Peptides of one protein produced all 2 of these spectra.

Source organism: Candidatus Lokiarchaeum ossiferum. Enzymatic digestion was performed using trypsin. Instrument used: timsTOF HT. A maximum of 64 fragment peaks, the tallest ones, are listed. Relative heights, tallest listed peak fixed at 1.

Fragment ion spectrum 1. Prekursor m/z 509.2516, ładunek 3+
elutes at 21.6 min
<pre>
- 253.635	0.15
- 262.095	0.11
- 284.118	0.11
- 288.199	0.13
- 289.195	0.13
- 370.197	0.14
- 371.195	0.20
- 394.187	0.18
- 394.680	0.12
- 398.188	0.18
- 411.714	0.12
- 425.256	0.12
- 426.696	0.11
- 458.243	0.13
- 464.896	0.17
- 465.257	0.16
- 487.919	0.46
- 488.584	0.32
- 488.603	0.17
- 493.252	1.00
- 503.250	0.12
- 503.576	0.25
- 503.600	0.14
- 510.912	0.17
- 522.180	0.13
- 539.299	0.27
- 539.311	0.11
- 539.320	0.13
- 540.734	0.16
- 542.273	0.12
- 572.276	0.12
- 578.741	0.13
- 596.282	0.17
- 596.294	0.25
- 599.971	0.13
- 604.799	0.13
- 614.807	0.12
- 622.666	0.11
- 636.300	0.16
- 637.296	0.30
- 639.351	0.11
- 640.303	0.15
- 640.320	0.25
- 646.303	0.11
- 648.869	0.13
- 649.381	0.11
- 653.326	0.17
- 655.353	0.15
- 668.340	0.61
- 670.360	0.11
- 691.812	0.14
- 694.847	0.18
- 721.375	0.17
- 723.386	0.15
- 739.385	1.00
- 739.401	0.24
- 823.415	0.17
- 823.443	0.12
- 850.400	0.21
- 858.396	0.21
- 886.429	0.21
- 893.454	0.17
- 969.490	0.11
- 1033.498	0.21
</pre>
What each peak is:
ion	m/z
y2	288.199
y3	425.256
y4	539.311
y5	668.340
y6	739.385
y6²⁺	370.197
y7	886.429
y8	1033.498
y11²⁺	694.847
b4	493.252
b5	640.320
b6²⁺	394.187
b7	858.396
y6-H2O	721.375
y8-CH4SO	969.490
y9-H2O²⁺	572.276
y10-H2O²⁺	636.300
a4	465.257
parent-CH4SO³⁺	487.919
parent-H2O³⁺	503.250
parent-NH3³⁺	503.576
Best candidate: HVQQFM(+15.99)AENHLR (prob. 0.99)

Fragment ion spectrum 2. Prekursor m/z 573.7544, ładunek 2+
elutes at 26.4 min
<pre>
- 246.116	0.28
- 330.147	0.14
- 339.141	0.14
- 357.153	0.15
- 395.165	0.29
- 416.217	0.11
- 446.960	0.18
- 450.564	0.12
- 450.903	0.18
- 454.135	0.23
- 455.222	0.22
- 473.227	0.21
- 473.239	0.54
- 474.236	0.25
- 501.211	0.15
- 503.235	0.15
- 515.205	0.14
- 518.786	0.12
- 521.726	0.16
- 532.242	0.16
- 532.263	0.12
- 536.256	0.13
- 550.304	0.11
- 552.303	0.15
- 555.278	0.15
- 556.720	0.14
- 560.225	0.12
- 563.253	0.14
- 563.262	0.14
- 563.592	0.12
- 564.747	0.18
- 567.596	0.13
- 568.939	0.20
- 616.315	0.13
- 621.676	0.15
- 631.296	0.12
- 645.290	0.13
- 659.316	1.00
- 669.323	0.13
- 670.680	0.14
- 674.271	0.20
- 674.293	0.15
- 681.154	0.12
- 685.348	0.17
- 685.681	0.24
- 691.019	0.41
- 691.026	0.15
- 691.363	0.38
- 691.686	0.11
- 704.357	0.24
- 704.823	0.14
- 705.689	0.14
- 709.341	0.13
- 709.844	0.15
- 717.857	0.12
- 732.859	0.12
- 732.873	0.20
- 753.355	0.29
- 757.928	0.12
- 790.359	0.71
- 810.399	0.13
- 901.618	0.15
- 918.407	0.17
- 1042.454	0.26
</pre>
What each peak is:
ion	m/z
y4	416.217
y5	473.239
y6	659.316
y7	790.359
y8	918.407
b4	357.153
b6	674.271
y5-H2O	455.222
b4-H2O	339.141
parent-H2O²⁺	564.747
Best candidate: NGGQMWGPDGK (prob. 0.99)

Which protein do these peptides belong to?
Isocitrate dehydrogenase (NADP(+)) (NEF87_000071, A0ABY6HMJ4).

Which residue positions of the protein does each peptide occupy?
NGGQMWGPDGK (363-373), HVQQFMAENHLR (593-604).

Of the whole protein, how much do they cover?
That is 23 of 744 residues, so 3%.